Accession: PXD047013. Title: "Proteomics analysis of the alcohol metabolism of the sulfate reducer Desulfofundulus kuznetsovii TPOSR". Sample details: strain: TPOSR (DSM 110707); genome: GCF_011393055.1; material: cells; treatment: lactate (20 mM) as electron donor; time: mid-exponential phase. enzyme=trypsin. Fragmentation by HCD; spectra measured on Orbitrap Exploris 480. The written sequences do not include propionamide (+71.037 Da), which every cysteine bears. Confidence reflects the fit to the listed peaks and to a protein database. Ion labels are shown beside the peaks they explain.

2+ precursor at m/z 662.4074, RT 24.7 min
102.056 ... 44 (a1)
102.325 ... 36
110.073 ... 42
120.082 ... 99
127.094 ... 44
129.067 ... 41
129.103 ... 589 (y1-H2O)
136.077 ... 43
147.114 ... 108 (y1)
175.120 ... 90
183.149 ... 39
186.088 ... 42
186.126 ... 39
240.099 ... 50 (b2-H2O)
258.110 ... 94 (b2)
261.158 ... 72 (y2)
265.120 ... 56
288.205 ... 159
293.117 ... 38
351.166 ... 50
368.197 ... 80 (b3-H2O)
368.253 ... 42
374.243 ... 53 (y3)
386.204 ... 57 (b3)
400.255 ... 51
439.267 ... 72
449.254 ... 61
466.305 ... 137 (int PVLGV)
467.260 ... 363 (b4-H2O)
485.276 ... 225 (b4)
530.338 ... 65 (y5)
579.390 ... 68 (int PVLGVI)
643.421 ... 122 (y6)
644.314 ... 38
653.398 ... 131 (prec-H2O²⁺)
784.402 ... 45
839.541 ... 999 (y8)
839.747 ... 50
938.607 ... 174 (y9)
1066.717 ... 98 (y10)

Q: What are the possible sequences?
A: EQKVPVLGVINK
Certainty: 99%

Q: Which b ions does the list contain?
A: b2, b3 and b4.